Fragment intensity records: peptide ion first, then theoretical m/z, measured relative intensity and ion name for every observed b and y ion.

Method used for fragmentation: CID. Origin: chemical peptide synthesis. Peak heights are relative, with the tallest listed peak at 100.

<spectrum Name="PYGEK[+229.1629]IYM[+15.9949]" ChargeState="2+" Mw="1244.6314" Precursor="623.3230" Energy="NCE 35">
<mz>261.123 318.145 329.117 402.726 442.201 447.187 459.268 493.265 540.800 574.797 799.459 804.445 917.529 928.501 985.523 1080.593 1148.586</mz>
<abundance>11 5 33 25 7 14 33 10 100 12 14 21 54 3 35 12 3</abundance>
<ann>"b2" "b3" "y2" "b5++" "y3" "b4" "b6++" "y6++" "b7++" "y7++" "y4" "b5" "b6" "y5" "y6" "b7" "y7"</ann>
</spectrum>

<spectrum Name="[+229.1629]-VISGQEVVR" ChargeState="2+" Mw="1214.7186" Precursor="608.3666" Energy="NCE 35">
<mz>175.119 274.187 329.239 373.256 442.323 502.298 529.355 586.376 630.357 687.378 714.435 774.410 843.477 887.495 942.546 1041.614</mz>
<abundance>8 3 46 25 30 3 17 14 3 17 21 49 72 100 46 37</abundance>
<ann>"y1" "y2" "b1" "y3" "b2" "y4" "b3" "b4" "y5" "y6" "b5" "y7" "b6" "y8" "b7" "b8"</ann>
</spectrum>

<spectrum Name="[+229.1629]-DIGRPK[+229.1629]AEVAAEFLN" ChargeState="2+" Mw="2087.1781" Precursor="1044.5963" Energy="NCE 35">
<mz>345.197 458.281 598.879 663.401 664.330 671.404 712.935 748.453 763.398 783.972 815.959 848.493 872.501 922.028 963.478 978.570 1125.714 1196.752 1325.794 1417.789 1424.863 1495.900 1566.937 1630.911 1695.979 1743.995 1843.048</mz>
<abundance>7 2 2 17 1 8 13 20 1 17 3 100 31 66 2 62 2 2 4 3 3 3 2 1 2 4 2</abundance>
<ann>"b1" "b2" "b7++" "b8++" "y6" "b4" "b9++" "b10++" "y7" "b11++" "y13++" "b12++" "y14++" "b13++" "y9" "b14++" "b6" "b7" "b8" "y11" "b9" "b10" "b11" "y13" "b12" "y14" "b13"</ann>
</spectrum>

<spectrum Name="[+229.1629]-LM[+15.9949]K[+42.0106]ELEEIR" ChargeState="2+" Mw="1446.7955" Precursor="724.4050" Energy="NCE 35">
<mz>288.203 343.254 395.223 417.246 451.765 479.764 490.290 516.286 546.288 553.282 580.807 637.349 659.372 660.395 788.415 789.438 902.522 958.520 1031.564 1105.556 1160.607 1273.691</mz>
<abundance>40 20 2 17 4 3 12 2 13 1 7 4 100 66 11 25 9 17 18 12 43 13</abundance>
<ann>"y2" "b1" "b4++" "y3" "b5++" "y7++" "b2" "b6++" "y4" "y8++" "b7++" "b8++" "y5" "b3" "y6" "b4" "b5" "y7" "b6" "y8" "b7" "b8"</ann>
</spectrum>

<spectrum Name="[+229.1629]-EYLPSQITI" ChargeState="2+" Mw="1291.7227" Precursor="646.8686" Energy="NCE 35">
<mz>233.150 346.234 474.292 522.276 635.360 658.377 819.445 947.504 1060.588</mz>
<abundance>33 10 33 10 81 52 5 57 100</abundance>
<ann>"y2" "y3" "y4" "b2" "b3" "y6" "b5" "b6" "b7"</ann>
</spectrum>

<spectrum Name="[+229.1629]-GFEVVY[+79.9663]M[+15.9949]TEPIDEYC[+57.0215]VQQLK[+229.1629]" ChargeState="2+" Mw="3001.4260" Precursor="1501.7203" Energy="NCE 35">
<mz>434.260 489.360 563.303 617.418 662.371 745.477 761.440 762.900 844.545 875.948 926.472 1004.576 1121.504 1151.505 1167.639 1171.038 1220.573 1252.552 1285.094 1296.682 1358.628 1381.595 1411.709 1478.648 1524.793 1591.732 1621.846 1706.759 1750.888 1835.801 1851.936 1998.971</mz>
<abundance>2 6 26 7 31 14 34 12 8 1 2 37 9 11 23 7 7 10 7 65 2 49 29 14 3 13 100 32 13 10 10 9</abundance>
<ann>"b2" "y2" "b3" "y3" "b4" "y4" "b5" "y10++" "y5" "y12++" "y13++" "y6" "y15++" "b7" "y7" "y16++" "y17++" "b8" "y18++" "y8" "y19++" "b9" "y9" "b10" "y10" "b11" "y11" "b12" "y12" "b13" "y13" "y14"</ann>
</spectrum>

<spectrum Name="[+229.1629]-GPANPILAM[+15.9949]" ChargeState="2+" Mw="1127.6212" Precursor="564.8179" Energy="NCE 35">
<mz>166.053 237.090 287.192 350.174 455.282 463.258 569.324 674.354 779.461 892.545 963.582</mz>
<abundance>15 41 2 39 5 1 4 3 64 100 76</abundance>
<ann>"y1" "y2" "b1" "y3" "b3" "y4" "b4" "y6" "b6" "b7" "b8"</ann>
</spectrum>

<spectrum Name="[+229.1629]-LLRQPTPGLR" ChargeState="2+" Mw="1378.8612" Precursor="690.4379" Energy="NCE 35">
<mz>343.254 345.224 442.277 456.338 469.803 518.329 543.325 546.840 603.382 612.439 640.378 740.498 768.436 924.537 938.598 1092.673 1205.757</mz>
<abundance>6 2 9 5 6 1 3 5 14 100 23 5 8 2 8 1 23</abundance>
<ann>"b1" "y3" "y4" "b2" "b6++" "b7++" "y5" "b8++" "b9++" "b3" "y6" "b4" "y7" "y8" "b6" "b8" "b9"</ann>
</spectrum>

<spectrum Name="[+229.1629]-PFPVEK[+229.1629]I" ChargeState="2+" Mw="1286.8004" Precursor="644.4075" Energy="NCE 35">
<mz>327.223 407.765 474.291 481.300 489.360 571.344 578.860 618.402 670.413 717.471 799.455 814.524 961.592 1156.713</mz>
<abundance>1 3 30 25 25 11 100 12 5 6 18 60 7 1</abundance>
<ann>"b1" "y5++" "b2" "y6++" "y2" "b3" "b6++" "y3" "b4" "y4" "b5" "y5" "y6" "b6"</ann>
</spectrum>

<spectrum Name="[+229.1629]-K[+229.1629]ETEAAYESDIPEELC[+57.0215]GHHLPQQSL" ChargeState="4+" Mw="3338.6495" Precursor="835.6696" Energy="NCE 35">
<mz>347.193 358.739 473.784 509.303 544.821 572.304 626.353 645.325 685.388 690.874 709.846 716.471 734.390 774.367 791.904 798.706 822.447 840.077 848.446 879.436 885.764 923.458 946.561 955.809 959.506 961.493 980.465 998.495 1016.527 1017.598 1026.015 1041.182 1082.557 1088.635 1126.518 1162.572 1176.558 1191.083 1259.612 1289.642 1384.684 1582.800 1644.780 1695.884</mz>
<abundance>2 1 3 4 11 20 8 1 5 15 1 2 6 11 75 51 4 5 45 12 66 100 2 3 2 7 2 14 3 3 8 3 4 2 1 3 4 3 2 1 1 1 2 2</abundance>
<ann>"y3" "b2++" "b4++" "b5++" "b6++" "y5" "b7++" "y11++" "y6" "b8++" "y12++" "b2" "b9++" "y13++" "b10++" "y21+++" "y7" "b18+++" "b11++" "y15++" "b19+++" "b20+++" "b4" "b21+++" "y8" "b13++" "y17++" "b22+++" "y9" "b5" "b14++" "b23+++" "b15++" "b6" "y19++" "b16++" "y10" "b17++" "b18++" "y11" "b20++" "b10" "y14" "b11"</ann>
</spectrum>

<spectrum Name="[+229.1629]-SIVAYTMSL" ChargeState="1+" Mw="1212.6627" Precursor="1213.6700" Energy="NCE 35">
<mz>430.286 529.355 600.392 763.455 784.391 864.503 995.543 1082.575</mz>
<abundance>17 25 36 49 2 50 32 100</abundance>
<ann>"b2" "b3" "b4" "b5" "y7" "b6" "b7" "b8"</ann>
</spectrum>

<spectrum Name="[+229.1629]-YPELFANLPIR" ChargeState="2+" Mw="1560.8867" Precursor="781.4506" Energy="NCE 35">
<mz>385.256 393.234 498.340 585.338 612.383 619.329 683.420 732.413 830.488 879.481 943.572 950.518 1064.561 1072.615 1169.668 1177.646 1387.782</mz>
<abundance>3 36 3 1 2 12 6 8 7 5 15 3 9 3 100 12 4</abundance>
<ann>"y3" "b1" "y4" "y10++" "y5" "b3" "y6" "b4" "y7" "b5" "y8" "b6" "b7" "y9" "y10" "b8" "b10"</ann>
</spectrum>

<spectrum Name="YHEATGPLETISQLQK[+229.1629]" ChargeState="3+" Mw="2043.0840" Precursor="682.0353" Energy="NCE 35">
<mz>251.108 301.130 376.276 378.669 416.758 473.300 504.334 550.256 588.345 602.257 606.798 617.418 644.887 650.314 659.278 714.344 721.924 745.477 770.886 772.448 807.967 832.509 834.915 869.415 945.593 998.458 1212.589</mz>
<abundance>1 1 9 1 2 2 17 2 2 1 2 7 4 100 2 6 1 2 14 6 1 6 9 1 3 1 1</abundance>
<ann>"b4++" "b2" "y1" "b7++" "y5++" "y6++" "y2" "b10++" "y8++" "b5" "b11++" "y3" "y9++" "b12++" "b6" "b13++" "y11++" "y4" "b14++" "y12++" "y13++" "y5" "b15++" "b8" "y6" "b9" "b11"</ann>
</spectrum>

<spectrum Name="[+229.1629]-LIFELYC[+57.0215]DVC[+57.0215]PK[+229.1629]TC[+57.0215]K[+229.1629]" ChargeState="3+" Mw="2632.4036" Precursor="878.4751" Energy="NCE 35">
<mz>343.254 376.276 456.338 497.810 536.306 546.336 603.407 626.351 637.354 675.886 732.449 733.399 813.414 845.533 894.946 951.488 994.612 999.036 1008.597 1016.009 1049.559 1089.544 1091.665 1129.575 1146.086 1168.627 1251.695 1283.654 1350.764 1382.723 1465.791 1542.753 1625.821 1788.885</mz>
<abundance>17 16 25 2 8 57 13 39 13 100 36 19 20 36 25 39 2 11 22 25 6 66 41 7 53 7 18 57 4 13 4 12 4 1</abundance>
<ann>"b1" "y1" "b2" "y4++" "y2" "y5++" "b3" "y6++" "y3" "y7++" "b4" "y8++" "y9++" "b5" "y10++" "y11++" "y4" "b12++" "b6" "y12++" "b13++" "y13++" "y5" "b14++" "y14++" "b7" "y6" "b8" "y7" "b9" "y8" "b10" "y9" "y10"</ann>
</spectrum>